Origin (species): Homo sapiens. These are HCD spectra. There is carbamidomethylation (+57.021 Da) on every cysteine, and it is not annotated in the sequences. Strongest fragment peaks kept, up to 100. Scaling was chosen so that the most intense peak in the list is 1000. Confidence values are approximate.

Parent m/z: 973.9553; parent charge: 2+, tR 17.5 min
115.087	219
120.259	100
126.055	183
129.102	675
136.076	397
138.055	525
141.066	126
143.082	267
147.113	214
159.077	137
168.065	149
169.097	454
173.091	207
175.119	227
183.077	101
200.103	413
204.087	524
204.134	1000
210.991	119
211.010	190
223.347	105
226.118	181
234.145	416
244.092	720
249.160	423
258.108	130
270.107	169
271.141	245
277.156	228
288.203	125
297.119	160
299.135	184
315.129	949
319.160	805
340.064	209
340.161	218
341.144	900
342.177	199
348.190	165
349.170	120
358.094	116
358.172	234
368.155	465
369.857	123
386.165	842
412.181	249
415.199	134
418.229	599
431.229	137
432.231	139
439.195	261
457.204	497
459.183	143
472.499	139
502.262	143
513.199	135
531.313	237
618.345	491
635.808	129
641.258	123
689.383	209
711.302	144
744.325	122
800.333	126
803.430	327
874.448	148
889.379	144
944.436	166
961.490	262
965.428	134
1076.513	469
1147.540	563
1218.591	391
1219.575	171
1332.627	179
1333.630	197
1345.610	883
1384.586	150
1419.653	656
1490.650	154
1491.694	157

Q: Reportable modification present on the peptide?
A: Yes, modified as follows: deamidation on N20.

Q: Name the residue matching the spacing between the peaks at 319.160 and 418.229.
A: The observed gap, 99.069, agrees with the residue mass of valine (V), 99.068.

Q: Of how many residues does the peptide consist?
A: Residue count: 22.

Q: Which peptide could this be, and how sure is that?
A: AADGAAASNAADSANASLVN[+0.9840]GK
Match confidence: high

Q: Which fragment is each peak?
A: a2 at 115.09, y1-H2O at 129.10, int AS-H2O at 141.07, b2 at 143.08, y1 at 147.11, int AS at 159.08, int GAA at 200.10, y2 at 204.13, int ADG at 244.09, b3 at 258.11, int GAAA at 271.14, b4-H2O at 297.12, b4 at 315.13, y3 at 319.16, a5 at 358.17, b5-H2O at 368.16, b5 at 386.17, y4 at 418.23, b6-H2O at 439.20, b6 at 457.20, y5 at 531.31, y6 at 618.35, y7 at 689.38, b9-H2O at 711.30, y8 at 803.43, y9 at 874.45, y10 at 961.49, p-NH3++ at 965.43, y11 at 1076.51, y12 at 1147.54, y13 at 1218.59, y14 at 1332.63, y14 isotope at 1333.63, y15 at 1419.65

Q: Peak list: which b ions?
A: b2, b3, b4, b5 and b6.